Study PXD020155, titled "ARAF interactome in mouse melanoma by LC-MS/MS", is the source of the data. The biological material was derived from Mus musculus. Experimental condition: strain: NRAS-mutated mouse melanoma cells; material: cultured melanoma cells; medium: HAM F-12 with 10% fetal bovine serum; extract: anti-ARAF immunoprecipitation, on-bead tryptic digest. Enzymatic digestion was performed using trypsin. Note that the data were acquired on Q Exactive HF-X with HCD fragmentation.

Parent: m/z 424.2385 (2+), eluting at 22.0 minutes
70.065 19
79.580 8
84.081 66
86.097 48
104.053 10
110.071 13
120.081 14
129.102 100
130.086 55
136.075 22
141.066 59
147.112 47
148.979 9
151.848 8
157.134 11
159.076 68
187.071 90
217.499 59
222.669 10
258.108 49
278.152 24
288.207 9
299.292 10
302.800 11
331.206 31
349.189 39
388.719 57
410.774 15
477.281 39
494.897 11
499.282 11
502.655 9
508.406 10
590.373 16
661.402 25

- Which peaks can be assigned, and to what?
  y1 +K	147.112
y2 +M	278.152
y3 +A	349.189
y4 +K	477.281
y5 +L	590.373
y6 +A	661.402
y6++	331.206
y7++ +D	388.719
b2 +AD	187.071
b3 +A	258.108
b5 +LK	499.282
y1-H2O	129.102
y1-NH3	130.086
a2	159.076
imm K-NH3	84.081
imm L/I	86.097
imm M	104.053

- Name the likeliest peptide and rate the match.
  1) ADALKAMK | high, 99%

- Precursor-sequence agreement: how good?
  By calculation the m/z is 424.2389, which means an error of -1.0 ppm.

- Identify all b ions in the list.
  b2, b3 and b5.

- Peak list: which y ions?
  y1, y2, y3, y4, y5, y6 and y7.

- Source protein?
  THO complex subunit 4 (Alyref, O08583), residues 156 to 163 (other genes whose proteins hold it: 2).